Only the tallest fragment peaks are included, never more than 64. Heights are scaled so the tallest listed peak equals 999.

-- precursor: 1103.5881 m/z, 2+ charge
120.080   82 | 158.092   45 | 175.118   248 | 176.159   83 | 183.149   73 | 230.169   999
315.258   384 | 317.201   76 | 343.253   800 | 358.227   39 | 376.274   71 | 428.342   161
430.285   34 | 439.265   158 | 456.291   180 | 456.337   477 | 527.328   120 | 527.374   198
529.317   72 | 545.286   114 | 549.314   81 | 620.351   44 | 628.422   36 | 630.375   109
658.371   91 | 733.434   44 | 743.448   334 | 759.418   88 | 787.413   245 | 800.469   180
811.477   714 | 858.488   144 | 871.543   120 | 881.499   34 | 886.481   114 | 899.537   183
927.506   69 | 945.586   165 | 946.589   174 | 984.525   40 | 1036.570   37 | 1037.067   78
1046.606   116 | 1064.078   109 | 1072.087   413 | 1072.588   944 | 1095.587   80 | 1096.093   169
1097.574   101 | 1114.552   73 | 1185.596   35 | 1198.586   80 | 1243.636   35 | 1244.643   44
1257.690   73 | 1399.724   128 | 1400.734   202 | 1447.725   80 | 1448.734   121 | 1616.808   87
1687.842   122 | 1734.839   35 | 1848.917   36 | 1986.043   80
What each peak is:
ion	m/z
y1+ +R	175.118
y4+ +PLA	456.291
y5+ +A	527.328
y8+ +GNI	811.477
b1+ +[TMT6plex]-L	343.253
b2+ +I	456.337
b3+ +A	527.374
b4+ +T	628.422
b5+ +D	743.448
b6+ +G	800.469
b7+ +V	899.537
b8+ +F	1046.606
y1-NH3+	158.092
y4-NH3+	439.265
y12-CH4SO+	1243.636
y14-CH4SO+	1399.724
a1+	315.258
a2+	428.342
a7+	871.543
immonium F	120.080
tag ion	230.169
y12-CH4SO+ iso1	1244.643
y14-CH4SO+ iso1	1400.734
Putative peptide: [TMT6plex]-LIATDGVFSM[Oxidation]DGNIAPLAR, 99%
Mods: a TMT 6/10/11-plex tag on the N-terminus and oxidation on M10
Elemental formula: C94[13C]4H161N24[15N]O30S
Precursor mass error: -2.3 ppm
Taxon: Drosophila melanogaster
Residues whose order the peaks leave open: S9-D11, G12-I14, P16-A18

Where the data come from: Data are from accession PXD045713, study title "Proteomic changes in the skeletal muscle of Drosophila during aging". The sample was prepared from Drosophila melanogaster. Proteolysis: trypsin. Instrument = Orbitrap Fusion; fragmentation = HCD.